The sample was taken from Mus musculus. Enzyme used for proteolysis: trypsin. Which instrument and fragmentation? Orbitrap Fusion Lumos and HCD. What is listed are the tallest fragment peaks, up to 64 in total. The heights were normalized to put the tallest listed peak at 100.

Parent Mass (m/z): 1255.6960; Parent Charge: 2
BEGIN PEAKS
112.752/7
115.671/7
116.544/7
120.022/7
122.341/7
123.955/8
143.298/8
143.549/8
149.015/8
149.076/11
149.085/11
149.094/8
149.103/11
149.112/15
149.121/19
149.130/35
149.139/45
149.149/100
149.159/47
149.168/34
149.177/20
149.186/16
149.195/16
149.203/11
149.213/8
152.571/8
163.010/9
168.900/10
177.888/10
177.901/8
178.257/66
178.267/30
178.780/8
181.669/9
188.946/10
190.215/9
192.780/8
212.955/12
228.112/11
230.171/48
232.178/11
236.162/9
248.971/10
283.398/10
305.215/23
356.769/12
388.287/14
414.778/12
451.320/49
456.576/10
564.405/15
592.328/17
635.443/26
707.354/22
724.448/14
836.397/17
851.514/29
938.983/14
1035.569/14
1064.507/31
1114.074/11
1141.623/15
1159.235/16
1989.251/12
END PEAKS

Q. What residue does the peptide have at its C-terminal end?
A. K = lysine.

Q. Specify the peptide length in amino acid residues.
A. 14 amino acid residues.

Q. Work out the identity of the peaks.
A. y1 at 451.32, y2 at 564.41, y3 at 635.44, y5 at 851.51, b3 at 592.33, b4 at 707.35, b5 at 836.40, b7 at 1064.51, tag ion at 305.22

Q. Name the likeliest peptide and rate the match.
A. {"[TMTpro]-GTEDELDK[TMTpro]YSEALK[TMTpro]": 0.99}

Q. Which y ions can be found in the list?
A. y1, y2, y3 and y5.

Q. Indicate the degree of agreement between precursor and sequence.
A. The error is +1.6 ppm, given a calculated m/z of 1255.6939.

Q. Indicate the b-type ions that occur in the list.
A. b3, b4, b5 and b7.

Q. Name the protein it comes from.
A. Tropomyosin alpha-3 chain (Tpm3, P21107), residues 53 to 66; number of other genes with the same peptide: 1.